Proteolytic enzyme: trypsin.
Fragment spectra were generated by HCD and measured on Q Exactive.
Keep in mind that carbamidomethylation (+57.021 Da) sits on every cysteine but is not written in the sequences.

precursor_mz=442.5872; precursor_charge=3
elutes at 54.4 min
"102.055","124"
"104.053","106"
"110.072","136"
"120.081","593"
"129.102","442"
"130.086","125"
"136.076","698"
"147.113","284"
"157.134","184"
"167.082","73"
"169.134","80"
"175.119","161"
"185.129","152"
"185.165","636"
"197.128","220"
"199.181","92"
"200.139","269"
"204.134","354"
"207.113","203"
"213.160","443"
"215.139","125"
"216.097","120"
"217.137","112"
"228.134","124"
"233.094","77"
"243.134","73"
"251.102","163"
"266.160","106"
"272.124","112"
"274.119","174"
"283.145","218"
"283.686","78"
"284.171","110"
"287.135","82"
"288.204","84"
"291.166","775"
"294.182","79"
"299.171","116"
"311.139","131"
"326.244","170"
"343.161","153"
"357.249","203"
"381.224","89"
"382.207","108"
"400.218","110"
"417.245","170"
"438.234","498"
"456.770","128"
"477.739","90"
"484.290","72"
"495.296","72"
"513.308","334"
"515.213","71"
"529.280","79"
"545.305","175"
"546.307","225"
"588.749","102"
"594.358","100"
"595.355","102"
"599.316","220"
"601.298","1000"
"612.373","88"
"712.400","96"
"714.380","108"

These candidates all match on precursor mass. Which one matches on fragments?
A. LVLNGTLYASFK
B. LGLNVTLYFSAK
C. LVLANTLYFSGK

LVLANTLYFSGK, option C.

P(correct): 99%
Peak labels:
- 120.081: immonium F
- 129.102: y1-18
- 130.086: y1-17
- 136.076: immonium Y
- 147.113: y1
- 157.134: int(LA-28)
- 185.129: int(LA)
- 185.165: a2
- 197.128: int(TL-18)
- 204.134: y2
- 213.160: b2
- 215.139: int(TL)
- 216.097: int(NT)
- 283.145: int(YF-28)
- 287.135: int(ANT)
- 291.166: y3
- 299.171: int(LAN)
- 311.139: int(YF)
- 326.244: b3
- 400.218: int(LANT)
- 438.234: y4
- 594.358: b6-18
- 601.298: y5
- 612.373: b6
- 714.380: y6